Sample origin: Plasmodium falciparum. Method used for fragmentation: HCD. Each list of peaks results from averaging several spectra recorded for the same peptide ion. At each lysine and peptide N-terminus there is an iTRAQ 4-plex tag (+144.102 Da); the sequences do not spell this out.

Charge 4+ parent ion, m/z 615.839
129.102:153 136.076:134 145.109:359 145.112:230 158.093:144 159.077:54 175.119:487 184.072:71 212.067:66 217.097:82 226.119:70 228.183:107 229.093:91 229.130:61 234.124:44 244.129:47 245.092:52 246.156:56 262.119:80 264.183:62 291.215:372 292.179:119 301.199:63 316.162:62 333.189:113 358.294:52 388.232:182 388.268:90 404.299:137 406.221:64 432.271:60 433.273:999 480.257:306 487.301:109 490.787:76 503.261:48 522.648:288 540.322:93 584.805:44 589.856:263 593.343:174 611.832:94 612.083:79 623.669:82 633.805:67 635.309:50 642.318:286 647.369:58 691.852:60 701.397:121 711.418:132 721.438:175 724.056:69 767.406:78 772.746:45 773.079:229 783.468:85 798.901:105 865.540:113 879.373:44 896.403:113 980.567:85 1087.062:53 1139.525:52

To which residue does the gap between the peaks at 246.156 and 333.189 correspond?
The residue matching the gap of 87.033 is serine (S), residue mass 87.032.

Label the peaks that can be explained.
175.119,y1 +R
246.156,y2 +A
333.189,y3 +S
480.257,y4 +F
593.343,y5 +I
865.540,y6 +K
433.273,y6++
980.567,y7 +D
490.787,y7++
540.322,y8++ +V
589.856,y9++ +V
647.369,y10++ +D
783.468,y11++ +K
522.648,y11+++
292.179,b1 +F
406.221,b2 +N
158.093,y1-NH3
229.130,y2-NH3
316.162,y3-NH3
264.183,a1
159.077,int(SA)
229.093,int(NN)
234.124,int(NF-CO)
262.119,int(NF)
388.232,int(KD)
487.301,int(KDV)
145.109,cleaved tag

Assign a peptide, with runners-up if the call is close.
FNNNFNKDVVDKIFSAR
Conf.: firm
Runners-up: n/a

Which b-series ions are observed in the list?
b1 and b2.

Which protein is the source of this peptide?
Merozoite surface protein 1 (MSP1, Q8I0U8), residues 521 to 537.

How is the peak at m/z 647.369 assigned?
m/z 647.369, ion y10++, the last 10 residues (DVVDKIFSAR), charge 2+.

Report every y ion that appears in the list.
y1, y2, y3, y4, y5, y6, y7, y8, y9, y10 and y11.